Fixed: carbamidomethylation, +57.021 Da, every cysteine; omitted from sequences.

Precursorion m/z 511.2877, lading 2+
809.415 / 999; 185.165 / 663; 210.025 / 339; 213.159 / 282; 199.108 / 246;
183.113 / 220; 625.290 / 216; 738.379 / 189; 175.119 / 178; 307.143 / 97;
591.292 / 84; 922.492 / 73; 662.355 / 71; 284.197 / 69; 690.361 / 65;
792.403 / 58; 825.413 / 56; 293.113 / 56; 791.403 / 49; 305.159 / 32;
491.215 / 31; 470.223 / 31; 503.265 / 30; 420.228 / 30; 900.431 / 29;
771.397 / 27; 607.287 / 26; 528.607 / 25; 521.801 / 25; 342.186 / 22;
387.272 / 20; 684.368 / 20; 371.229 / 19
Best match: VIALDTSFR, probability 0.99
Modifications: none; Calculated monoisotopic mass: 1020.5604 Da; Explained intensity: 63%; Backbone bonds with an ion: 5 of 8; Source protein: Alpha-2-macroglobulin (LOC106580921, A0A1S3NRT6); Position in protein: 146-154; Species: Salmo salar; Order taken from the database: D5-F8
Fragment assignments:
175.119: y1
185.165: a2
213.159: b2
284.197: b3
305.159: y2-NH3
607.287: y5-H2O
625.290: y5
738.379: y6
791.403: y7-H2O
809.415: y7
922.492: y8

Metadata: The sample was sourced from Salmo salar. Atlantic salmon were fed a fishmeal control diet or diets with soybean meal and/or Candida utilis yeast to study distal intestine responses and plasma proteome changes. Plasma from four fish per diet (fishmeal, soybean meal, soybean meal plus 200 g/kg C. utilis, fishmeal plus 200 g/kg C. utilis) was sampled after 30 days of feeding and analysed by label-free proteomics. Plasma diluted to 40 µg protein, in-solution trypsin digestion, ZipTip C18 cleanup; nanoLC on 50 cm Acclaim PepMap C18 coupled to Q Exactive, DDA top-10 HCD, label-free MS1 quantification with MaxQuant. Sample conditions: material: blood plasma. The peptides result from digestion with trypsin. The mass spectrometer used for acquisition was Q Exactive.